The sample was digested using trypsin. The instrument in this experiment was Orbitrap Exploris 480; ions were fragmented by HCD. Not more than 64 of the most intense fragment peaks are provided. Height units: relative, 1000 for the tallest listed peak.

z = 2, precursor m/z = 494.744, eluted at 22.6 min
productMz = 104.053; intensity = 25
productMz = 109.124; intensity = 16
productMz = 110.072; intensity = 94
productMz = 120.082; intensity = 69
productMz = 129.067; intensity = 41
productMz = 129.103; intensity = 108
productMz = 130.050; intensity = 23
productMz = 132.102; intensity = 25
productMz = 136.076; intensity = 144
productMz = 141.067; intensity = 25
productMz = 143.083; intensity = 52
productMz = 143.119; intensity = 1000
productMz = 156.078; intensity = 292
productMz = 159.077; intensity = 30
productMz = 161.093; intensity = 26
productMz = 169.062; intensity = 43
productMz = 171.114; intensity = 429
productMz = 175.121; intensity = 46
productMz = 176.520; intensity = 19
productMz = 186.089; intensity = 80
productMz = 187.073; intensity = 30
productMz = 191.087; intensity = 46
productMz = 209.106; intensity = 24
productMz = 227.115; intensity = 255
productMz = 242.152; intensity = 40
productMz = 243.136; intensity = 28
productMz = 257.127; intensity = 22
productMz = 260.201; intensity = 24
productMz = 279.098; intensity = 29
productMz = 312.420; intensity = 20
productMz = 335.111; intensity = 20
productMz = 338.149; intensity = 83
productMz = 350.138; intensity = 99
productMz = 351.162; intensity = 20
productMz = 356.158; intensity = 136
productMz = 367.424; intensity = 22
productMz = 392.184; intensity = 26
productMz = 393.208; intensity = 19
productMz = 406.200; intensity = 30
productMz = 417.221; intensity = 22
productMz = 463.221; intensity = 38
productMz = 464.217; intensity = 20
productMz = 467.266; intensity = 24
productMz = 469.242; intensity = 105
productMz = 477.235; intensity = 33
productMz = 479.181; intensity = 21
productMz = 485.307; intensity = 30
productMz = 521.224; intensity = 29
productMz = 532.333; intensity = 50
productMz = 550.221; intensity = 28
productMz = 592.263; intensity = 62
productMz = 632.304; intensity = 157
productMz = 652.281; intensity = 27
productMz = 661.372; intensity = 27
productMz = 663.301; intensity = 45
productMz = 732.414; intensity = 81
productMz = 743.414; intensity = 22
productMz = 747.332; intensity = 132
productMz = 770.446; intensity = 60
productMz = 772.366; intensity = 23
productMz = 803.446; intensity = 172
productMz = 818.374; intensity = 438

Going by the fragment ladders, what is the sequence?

Precursor m/z 494.744, charge 2+, neutral mass 987.473 Da.

y ions in order from the C-terminus, measured from water plus a proton (19.018):
y1 156.078: +137.060 = H
y2 227.115: +71.037 = A
y3 356.158: +129.043 = E
y4 469.242: +113.084 = L/I
y5 632.304: +163.062 = Y
y6 747.332: +115.028 = D
y7 818.374: +71.042 = A
Last y -> MH+ (whole peptide): 170.11 = possibly A + V, or G + L/I

b series read N-terminus first; origin at a proton (1.007):
b2 171.114: +170.107 = possibly A + V, or G + L/I
b3 242.152: +71.038 = A

These steps get as far as {170.107}ADYLEAH, leaving the gaps open. Leu and Ile weigh the same, so both are written L.

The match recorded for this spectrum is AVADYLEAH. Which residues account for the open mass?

170.107: AV, 170.106 by calculation
Total: 987.466 Da calculated, 987.473 Da from the precursor.

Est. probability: 0.99
Peak labels: y1 +H = 156.078, y2 +A = 227.115, y3 +E = 356.158, y4 +L = 469.242, y5 +Y = 632.304, y6 +D = 747.332, y7 +A = 818.374, b2 +AV = 171.114, b3 +A = 242.152, y2-H2O = 209.106, y3-H2O = 338.149, a2 = 143.119, int. AD-CO = 159.077, int. AD = 187.073, int. LE = 243.136, int. DY = 279.098, int. ADY = 350.138, int. DYL = 392.184, int. YLE = 406.200, int. ADYL = 463.221, int. YLEA = 477.235, int. DYLE = 521.224, immonium H = 110.072, immonium Y = 136.076